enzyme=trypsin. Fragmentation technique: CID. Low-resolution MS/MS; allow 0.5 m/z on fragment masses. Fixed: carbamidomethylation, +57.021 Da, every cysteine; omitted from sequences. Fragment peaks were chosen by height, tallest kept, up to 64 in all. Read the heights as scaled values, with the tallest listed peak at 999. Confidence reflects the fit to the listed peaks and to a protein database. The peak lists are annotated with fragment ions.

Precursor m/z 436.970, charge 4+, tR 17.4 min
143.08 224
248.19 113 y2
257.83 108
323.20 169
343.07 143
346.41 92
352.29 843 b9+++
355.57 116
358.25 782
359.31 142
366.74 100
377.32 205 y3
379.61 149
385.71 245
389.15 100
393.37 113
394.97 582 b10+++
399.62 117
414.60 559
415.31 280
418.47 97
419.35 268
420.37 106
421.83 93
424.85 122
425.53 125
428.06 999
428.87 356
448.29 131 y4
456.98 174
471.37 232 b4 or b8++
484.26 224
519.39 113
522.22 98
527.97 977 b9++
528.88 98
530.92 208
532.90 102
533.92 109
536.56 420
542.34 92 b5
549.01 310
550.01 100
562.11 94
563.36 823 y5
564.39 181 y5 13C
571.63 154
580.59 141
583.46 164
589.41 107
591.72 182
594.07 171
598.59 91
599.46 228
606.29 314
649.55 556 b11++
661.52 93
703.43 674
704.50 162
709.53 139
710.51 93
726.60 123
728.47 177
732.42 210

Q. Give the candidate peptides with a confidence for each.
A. {"YHLGANRELQDAETK": "99%"}

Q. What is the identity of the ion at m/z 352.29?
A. Identity of m/z 352.29: b9+++ - the first 9 residues (YHLGANREL), charge 3+.

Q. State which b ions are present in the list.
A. b5, b9, b10 and b11.

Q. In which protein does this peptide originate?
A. 2-oxoglutarate dehydrogenase E1 component (odhA, P23129), residues 297 to 311.

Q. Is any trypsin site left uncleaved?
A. Count: 1. Location: after R7.